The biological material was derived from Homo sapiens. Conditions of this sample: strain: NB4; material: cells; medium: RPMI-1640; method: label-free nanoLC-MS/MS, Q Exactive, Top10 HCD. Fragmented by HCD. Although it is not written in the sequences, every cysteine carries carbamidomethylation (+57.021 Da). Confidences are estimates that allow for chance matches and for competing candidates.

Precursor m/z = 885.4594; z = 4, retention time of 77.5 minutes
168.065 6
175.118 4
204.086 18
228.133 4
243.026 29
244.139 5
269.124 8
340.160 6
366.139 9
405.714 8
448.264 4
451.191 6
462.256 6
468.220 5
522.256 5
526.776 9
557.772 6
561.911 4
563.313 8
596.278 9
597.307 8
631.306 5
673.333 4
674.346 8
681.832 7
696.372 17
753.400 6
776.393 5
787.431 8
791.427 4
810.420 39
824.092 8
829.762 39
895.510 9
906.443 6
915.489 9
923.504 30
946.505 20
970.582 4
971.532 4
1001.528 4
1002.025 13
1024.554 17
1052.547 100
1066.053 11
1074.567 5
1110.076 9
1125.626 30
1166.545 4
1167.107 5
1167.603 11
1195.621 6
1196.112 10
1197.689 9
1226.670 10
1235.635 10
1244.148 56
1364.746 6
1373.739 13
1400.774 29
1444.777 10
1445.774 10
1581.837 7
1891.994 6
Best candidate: SRPQGAVGGLEPGNAQQPNVHAFTPLQLQELER
Confidence: 0.99
Other possibilities: n/a
PTMs: none
Elemental formula: C153H244N48O49
Explained intensity: 76%
Bonds covered: 21 of 32
From protein: Rhox homeobox family member 2 (RHOXF2, Q9BQY4)
Organism: Homo sapiens
Neutral mass: 3537.808 Da
Peak assignments: 1052.547 (b(11)); 1244.148 (y(22)++); 810.420 (b(9)); 829.762 (y(22)+++); 923.504 (b(10)); 1125.626 (y(9)); 946.505 (y(16)++); 696.372 (b(7)); 1024.554 (a(11)); 1373.739 (y(11)); 1002.025 (y(17)-NH3++); 1066.053 (y(18)-NH3++); 1167.603 (y(20)++ M+1); 1226.670 (y(10)); 1445.774 (y(12) M+1); 1235.635 (y(22)-NH3++); 1444.777 (y(12)); 895.510 (a(10)); 596.278 (internal PGNAQQ); 526.776 (b(11)++); 915.489 (y(7)); 1110.076 (y(19)++); 405.714 (b(9)++); 674.346 (y(5)); 787.431 (y(6)); 597.307 (b(6)); 563.313 (y(9)++); 269.124 (internal PGN); 1581.837 (y(13)); 462.256 (b(10)++); 753.400 (b(8)); 1891.994 (y(16)); 1195.621 (y(21)++); 340.160 (internal QPN); 1167.107 (y(20)++); 1074.567 (y(18)++); 244.139 (b(2)); 468.220 (internal QQPN); 175.118 (y(1)); 1001.528 (y(17)-H2O++); 228.133 (internal GAV); 791.427 (y(13)++)